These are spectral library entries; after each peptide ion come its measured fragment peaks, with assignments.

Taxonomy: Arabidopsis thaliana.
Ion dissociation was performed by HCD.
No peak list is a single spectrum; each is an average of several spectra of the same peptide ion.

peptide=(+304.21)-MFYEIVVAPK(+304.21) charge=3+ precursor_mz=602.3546
    109.482; 237
    109.498; 554
    109.515; 375
    109.531; 234
    136.075; 424 <imm(Y)>
    139.086; 228
    140.814; 413
    140.837; 246
    141.092; 251
    143.100; 325
    145.104; 287
    171.104; 354
    183.920; 567
    199.107; 258
    201.183; 805
    203.182; 475
    219.195; 267
    221.195; 258
    227.102; 391
    250.336; 333
    305.211; 282 <tag ion>
    360.383; 246
    360.483; 1000
    360.583; 281
    376.246; 344
    436.252; 235 <b1>
    451.315; 938 <y1>
    489.324; 329
    548.367; 224 <y2>
    563.255; 527
    564.401; 230
    582.306; 263
    583.317; 308 <b2>
    639.338; 547
    739.432; 272
    746.383; 233 <b3>
    809.434; 278
    875.419; 623 <b4>
    892.489; 327
    910.492; 248
Assignment confidence: confident, 99%

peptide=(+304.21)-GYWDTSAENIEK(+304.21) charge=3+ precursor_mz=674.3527
    109.562; 228
    130.065; 236
    136.076; 366 <imm(Y)>
    140.770; 189
    141.093; 301
    143.100; 235
    145.101; 266
    145.108; 228
    147.109; 202
    149.116; 142
    159.092; 494 <imm(W)>
    183.863; 237
    201.184; 1000
    203.183; 659
    205.190; 425
    219.195; 517
    221.194; 401
    223.201; 180
    250.256; 178
    305.209; 285 <tag ion>
    360.369; 428
    362.229; 933 <b1>
    418.292; 520
    447.319; 251
    451.313; 913 <y1>
    475.313; 545
    497.300; 394 <a2>
    525.292; 877 <b2>
    562.344; 174 <y2-H2O>
    563.078; 166
    574.381; 323
    580.356; 383 <y2>
    637.393; 256
    683.382; 168 <a3>
    711.371; 275 <b3>
    774.531; 193
    826.399; 472 <b4>
    833.519; 143
    909.434; 138 <b5-H2O>
    930.570; 255
Assignment confidence: confident, 99%